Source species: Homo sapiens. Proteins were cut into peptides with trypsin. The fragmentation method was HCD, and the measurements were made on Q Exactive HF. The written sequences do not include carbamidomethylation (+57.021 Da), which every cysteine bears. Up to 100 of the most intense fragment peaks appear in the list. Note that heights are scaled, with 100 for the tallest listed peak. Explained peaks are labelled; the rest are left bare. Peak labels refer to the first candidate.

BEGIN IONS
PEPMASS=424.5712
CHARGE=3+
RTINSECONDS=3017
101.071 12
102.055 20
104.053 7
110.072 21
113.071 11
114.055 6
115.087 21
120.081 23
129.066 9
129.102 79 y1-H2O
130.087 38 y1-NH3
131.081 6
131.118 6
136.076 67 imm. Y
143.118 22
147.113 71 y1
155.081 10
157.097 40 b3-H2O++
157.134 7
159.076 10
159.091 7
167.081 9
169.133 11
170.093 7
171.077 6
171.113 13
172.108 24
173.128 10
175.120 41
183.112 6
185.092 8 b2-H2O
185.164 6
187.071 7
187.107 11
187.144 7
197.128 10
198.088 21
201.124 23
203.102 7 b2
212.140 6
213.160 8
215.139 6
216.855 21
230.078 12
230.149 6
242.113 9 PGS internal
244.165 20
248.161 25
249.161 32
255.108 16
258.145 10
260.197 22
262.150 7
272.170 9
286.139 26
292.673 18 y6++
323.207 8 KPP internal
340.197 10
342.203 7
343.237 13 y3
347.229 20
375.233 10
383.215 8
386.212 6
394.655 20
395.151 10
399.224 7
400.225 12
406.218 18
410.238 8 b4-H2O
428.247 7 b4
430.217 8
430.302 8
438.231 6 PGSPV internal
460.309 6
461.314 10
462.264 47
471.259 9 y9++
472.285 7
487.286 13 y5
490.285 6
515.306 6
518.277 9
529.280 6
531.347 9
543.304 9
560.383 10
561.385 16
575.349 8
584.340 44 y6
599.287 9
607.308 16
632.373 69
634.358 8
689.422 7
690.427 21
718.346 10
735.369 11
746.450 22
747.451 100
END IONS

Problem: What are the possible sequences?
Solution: TTKPPYPGSPVK
Conf.: 0.99

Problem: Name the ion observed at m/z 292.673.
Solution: m/z 292.673 corresponds to y6++, i.e. the last 6 residues (PGSPVK), charge 2+.

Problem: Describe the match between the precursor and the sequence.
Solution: Using the theoretical m/z of 424.5713, one obtains an error of -0.3 ppm.

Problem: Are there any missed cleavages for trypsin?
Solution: No missed sites.

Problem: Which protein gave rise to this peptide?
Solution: MAP7 domain-containing protein 2 (MAP7D2, Q96T17), residues 307 to 318.